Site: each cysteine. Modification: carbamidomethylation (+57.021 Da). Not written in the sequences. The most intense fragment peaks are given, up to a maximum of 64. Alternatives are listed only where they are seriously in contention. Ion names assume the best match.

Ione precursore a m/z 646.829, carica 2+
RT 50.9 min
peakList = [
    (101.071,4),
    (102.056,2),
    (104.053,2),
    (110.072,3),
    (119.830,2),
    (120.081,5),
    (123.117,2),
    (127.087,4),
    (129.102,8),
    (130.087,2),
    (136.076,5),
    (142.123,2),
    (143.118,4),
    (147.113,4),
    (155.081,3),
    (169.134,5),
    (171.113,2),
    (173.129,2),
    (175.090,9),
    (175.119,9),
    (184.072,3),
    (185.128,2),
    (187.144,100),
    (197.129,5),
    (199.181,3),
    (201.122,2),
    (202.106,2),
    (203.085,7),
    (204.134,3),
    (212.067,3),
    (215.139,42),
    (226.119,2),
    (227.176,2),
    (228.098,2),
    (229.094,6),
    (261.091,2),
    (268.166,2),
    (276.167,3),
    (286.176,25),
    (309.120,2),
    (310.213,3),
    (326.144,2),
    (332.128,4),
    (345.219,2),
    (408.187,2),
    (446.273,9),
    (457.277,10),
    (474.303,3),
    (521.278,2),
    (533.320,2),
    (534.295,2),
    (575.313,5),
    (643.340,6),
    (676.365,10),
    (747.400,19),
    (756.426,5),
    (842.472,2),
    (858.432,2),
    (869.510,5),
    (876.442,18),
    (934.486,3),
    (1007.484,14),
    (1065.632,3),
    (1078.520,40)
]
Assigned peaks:
imm(E): 102.056
imm(M): 104.053
internal-GL-CO: 143.118
internal-GL: 171.113
internal-AM-CO: 175.090
y1+: 175.119
internal-IA: 185.128
a2+: 187.144
b2-H2O+: 197.129
internal-AM: 203.085
b2+: 215.139
internal-ME: 261.091
b3-H2O+: 268.166
y2+: 276.167
b3+: 286.176
internal-AME: 332.128
y4+: 446.273
y5+: 575.313
y6+: 676.365
y7+: 747.400
y8-H2O+: 858.432
y8+: 876.442
y9+: 1007.484
y10+: 1078.520
What it could be:
- TIAMEATEGLTR (confidence 99%)
PTMs: none; Share of listed intensity explained: 72%; Cleavages seen: 9 of 11; Protein: ATP synthase subunit beta (Esi_0327_0021, D7FXG1); Protein positions: 87-98; Neutral mass: 1291.643 Da; Order not fixed by the main ion series: T1-I2, G9-L10

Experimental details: In terms of species, the sample is from Ectocarpus siliculosus. The study surveys histone post-translational modifications in the brown alga Ectocarpus by mass spectrometry of gel-purified histones. It combines this census with ChIP-seq and RNA-seq of sporophyte and gametophyte generations to relate histone marks to generation-biased gene expression. The deposited runs are identification runs. Recorded for this sample: strain: Ec32; material: histones from isolated nuclei; extract: acid-extracted histones, SDS-PAGE gel band, protease digest. Peptides were generated by digestion with trypsin. Note that the data were acquired on Q Exactive HF-X with HCD fragmentation.